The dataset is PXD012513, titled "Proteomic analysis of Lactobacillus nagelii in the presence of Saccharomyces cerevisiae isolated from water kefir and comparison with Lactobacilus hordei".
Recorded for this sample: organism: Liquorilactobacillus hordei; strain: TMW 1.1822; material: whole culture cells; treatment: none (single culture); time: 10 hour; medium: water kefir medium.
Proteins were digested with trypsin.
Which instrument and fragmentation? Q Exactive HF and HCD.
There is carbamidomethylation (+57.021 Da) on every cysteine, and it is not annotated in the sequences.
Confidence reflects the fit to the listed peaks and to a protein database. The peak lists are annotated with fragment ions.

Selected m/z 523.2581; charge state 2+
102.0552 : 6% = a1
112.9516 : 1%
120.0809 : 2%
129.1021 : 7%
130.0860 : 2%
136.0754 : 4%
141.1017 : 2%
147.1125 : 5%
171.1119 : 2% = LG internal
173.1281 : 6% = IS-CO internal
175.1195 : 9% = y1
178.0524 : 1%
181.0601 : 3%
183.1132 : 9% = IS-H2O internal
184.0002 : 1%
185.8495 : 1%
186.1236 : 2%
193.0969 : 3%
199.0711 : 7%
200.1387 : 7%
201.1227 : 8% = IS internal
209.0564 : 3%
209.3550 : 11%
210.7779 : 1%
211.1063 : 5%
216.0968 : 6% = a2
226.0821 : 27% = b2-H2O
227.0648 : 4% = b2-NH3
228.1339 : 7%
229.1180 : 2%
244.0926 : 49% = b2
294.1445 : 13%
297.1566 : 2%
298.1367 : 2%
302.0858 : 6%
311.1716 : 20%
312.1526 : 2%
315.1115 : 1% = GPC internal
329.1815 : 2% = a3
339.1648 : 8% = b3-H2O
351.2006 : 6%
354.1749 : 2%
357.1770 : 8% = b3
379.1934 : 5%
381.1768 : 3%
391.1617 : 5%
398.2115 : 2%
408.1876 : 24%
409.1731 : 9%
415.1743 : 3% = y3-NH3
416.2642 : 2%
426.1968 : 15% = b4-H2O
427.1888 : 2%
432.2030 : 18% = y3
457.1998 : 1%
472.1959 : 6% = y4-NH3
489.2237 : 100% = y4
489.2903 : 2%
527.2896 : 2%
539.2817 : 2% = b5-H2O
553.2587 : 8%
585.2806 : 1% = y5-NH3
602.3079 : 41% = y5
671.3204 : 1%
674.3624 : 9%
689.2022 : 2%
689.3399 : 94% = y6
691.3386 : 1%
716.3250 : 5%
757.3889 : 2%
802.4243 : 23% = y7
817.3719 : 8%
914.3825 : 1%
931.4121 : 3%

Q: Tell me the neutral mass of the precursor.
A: 1044.502 Da; that is (m/z − 1.00728) times 2.

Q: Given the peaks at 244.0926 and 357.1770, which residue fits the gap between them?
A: Measured gap 113.0844 versus residue mass 113.0841: a match to leucine or isoleucine (L/I).

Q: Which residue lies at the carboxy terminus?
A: R = arginine.

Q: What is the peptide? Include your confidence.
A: ENISLGPCR (99%)
Probable second peptide in the scan: LNTYSDGFK (2+, m/z 522.75): 147.1125 -> y1; 228.1339 -> b2; 351.2006 -> y3; 553.2587 -> y5; 716.3250 -> y6; 817.3719 -> y7; 931.4121 -> y8